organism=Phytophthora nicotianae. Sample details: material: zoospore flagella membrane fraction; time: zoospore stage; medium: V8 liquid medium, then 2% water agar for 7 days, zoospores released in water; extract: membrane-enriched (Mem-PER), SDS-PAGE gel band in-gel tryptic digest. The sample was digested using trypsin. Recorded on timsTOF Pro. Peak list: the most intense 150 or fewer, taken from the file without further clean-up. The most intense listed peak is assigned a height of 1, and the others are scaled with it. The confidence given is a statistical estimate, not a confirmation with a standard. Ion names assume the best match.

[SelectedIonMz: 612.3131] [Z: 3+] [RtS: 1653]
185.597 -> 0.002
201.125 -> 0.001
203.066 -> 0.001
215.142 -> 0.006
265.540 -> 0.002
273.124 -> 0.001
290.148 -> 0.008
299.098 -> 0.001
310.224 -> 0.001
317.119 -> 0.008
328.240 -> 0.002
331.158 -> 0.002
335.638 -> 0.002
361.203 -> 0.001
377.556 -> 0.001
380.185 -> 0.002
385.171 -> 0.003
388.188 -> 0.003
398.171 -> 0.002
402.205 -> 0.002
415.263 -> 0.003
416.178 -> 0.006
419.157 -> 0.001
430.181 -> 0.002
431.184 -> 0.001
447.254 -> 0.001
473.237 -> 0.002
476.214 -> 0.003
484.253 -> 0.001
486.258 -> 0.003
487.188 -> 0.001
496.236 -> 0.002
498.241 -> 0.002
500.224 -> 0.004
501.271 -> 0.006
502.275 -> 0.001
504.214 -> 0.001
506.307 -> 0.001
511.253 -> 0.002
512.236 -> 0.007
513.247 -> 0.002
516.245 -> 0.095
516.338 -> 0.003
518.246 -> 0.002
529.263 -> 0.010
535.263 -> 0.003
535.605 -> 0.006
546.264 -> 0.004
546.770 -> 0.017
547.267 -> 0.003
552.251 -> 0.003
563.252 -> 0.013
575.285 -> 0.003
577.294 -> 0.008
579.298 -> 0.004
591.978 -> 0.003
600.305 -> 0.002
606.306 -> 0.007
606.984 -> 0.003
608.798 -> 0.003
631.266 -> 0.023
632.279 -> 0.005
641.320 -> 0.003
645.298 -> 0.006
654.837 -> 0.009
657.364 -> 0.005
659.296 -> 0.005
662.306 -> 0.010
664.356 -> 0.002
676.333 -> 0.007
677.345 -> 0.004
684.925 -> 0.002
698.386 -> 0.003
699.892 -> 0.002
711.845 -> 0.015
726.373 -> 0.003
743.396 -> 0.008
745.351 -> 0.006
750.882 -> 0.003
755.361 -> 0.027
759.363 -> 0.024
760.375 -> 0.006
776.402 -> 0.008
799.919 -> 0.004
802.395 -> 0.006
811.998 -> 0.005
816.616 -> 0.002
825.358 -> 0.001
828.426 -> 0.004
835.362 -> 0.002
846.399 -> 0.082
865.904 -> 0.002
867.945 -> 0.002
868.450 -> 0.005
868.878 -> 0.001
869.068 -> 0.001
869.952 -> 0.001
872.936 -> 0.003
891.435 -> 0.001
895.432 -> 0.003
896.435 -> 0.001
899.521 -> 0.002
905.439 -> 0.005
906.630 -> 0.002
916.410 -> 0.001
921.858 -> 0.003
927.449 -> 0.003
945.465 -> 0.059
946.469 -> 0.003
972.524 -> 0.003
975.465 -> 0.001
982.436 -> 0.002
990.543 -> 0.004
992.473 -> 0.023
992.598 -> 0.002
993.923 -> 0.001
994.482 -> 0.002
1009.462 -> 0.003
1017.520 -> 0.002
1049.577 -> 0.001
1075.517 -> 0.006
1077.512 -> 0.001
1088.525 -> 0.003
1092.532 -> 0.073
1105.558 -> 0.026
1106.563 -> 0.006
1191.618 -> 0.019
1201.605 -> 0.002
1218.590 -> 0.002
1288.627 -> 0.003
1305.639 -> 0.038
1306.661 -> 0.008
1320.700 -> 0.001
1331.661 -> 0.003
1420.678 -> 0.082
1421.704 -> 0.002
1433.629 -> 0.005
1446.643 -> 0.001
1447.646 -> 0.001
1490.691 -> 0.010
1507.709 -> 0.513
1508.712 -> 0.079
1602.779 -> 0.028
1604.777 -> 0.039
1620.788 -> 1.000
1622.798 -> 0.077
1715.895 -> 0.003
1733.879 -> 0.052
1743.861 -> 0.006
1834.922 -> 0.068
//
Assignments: 290.148 = y2, 516.245 = y4, 631.266 = y5, 759.363 = y6, 380.185 = y6²⁺, 846.399 = y7, 945.465 = y8, 473.237 = y8²⁺, 1092.532 = y9, 546.770 = y9²⁺, 1191.618 = y10, 1305.639 = y11, 1420.678 = y12, 1507.709 = y13, 1620.788 = y14, 1733.879 = y15, 215.142 = b2, 415.263 = b4, 743.396 = b7, 273.124 = y2-NH3, 498.241 = y4-H2O, 927.449 = y8-H2O, 1075.517 = y9-NH3, 1288.627 = y11-NH3, 1490.691 = y13-NH3, 745.351 = y13-H2O²⁺, 1602.779 = y14-H2O, 802.395 = y14-NH3²⁺, 726.373 = b7-NH3, 972.524 = b9-NH3, 606.306 = precursor-H2O³⁺, 1834.922 = precursor, 201.125 = internal LS, 203.066 = internal SD, 416.178 = internal SDNV, 476.214 = internal DNVF, 547.267 = y9²⁺ 13C, 946.469 = y8 13C, 1508.712 = y13 13C
Rank 1: TLLSDNVFVSKDPEDR, 0.99
PTMs: none; Chemical formula: C79H127N21O29; Intensity explained: 81%; Bonds covered: 13 of 15; Precursor neutral mass: 1833.917 Da